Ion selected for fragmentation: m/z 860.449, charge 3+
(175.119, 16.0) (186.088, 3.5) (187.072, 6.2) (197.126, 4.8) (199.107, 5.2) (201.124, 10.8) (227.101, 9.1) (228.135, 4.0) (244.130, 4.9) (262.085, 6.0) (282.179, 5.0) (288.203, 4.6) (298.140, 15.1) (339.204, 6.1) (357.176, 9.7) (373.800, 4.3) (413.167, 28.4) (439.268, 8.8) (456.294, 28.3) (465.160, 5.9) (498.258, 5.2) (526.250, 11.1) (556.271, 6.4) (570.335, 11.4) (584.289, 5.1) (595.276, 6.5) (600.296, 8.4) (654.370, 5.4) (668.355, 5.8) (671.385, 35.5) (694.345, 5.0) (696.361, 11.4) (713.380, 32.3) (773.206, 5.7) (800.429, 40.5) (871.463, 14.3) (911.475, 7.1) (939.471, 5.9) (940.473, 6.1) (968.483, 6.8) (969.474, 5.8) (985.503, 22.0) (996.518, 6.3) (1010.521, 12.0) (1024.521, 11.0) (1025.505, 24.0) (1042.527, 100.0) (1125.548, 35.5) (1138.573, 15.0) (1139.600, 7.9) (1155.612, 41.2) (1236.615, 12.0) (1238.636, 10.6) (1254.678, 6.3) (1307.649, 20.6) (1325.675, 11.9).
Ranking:
1) DKLNELPEADISVLGNAETNPALR - high, 99%
Mods: none; Calculated mass: 2578.3239 Da; Explained intensity: 86%; Bond coverage: 18 of 23; From protein: U3 small nucleolar RNA-associated protein 6 (UTP6, Q02354); Residues: 243-266; Species: Saccharomyces cerevisiae; Precursor neutral mass: 2578.325 Da
Annotated peaks:
(175.119, 16.0)[y1] (186.088, 3.5)[internal NA] (187.072, 6.2)[internal AD] (197.126, 4.8)[?] (199.107, 5.2)[?] (201.124, 10.8)[internal IS] (227.101, 9.1)[b2-NH3] (228.135, 4.0)[internal LN] (244.130, 4.9)[b2] (262.085, 6.0)[?] (282.179, 5.0)[internal PAL] (288.203, 4.6)[y2] (298.140, 15.1)[internal PEA] (339.204, 6.1)[b3-H2O] (357.176, 9.7)[internal LNE] (373.800, 4.3)[?] (413.167, 28.4)[internal PEAD] (439.268, 8.8)[y4-NH3] (456.294, 28.3)[y4] (465.160, 5.9)[?] (498.258, 5.2)[?] (526.250, 11.1)[internal PEADI] (556.271, 6.4)[?] (570.335, 11.4)[y5] (584.289, 5.1)[?] (595.276, 6.5)[?] (600.296, 8.4)[b5] (654.370, 5.4)[?] (668.355, 5.8)[?] (671.385, 35.5)[y6] (694.345, 5.0)[?] (696.361, 11.4)[b6-NH3] (713.380, 32.3)[b6] (773.206, 5.7)[?] (800.429, 40.5)[y7] (871.463, 14.3)[y8] (911.475, 7.1)[?] (939.471, 5.9)[b8] (940.473, 6.1)[b8 iso1] (968.483, 6.8)[y9-NH3] (969.474, 5.8)[?] (985.503, 22.0)[y9] (996.518, 6.3)[?] (1010.521, 12.0)[b9] (1024.521, 11.0)[y10-H2O] (1025.505, 24.0)[y10-NH3] (1042.527, 100.0)[y10] (1125.548, 35.5)[b10] (1138.573, 15.0)[y11-NH3] (1139.600, 7.9)[?] (1155.612, 41.2)[y11] (1236.615, 12.0)[?] (1238.636, 10.6)[b11] (1254.678, 6.3)[y12] (1307.649, 20.6)[b12-H2O] (1325.675, 11.9)[b12].

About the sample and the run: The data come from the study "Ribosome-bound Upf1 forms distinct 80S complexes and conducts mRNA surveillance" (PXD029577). The sample was prepared from Saccharomyces cerevisiae. Experimental condition: method: Orbitrap Fusion Lumos, C-terminal FLAG tag dataset. The peptides result from digestion with trypsin.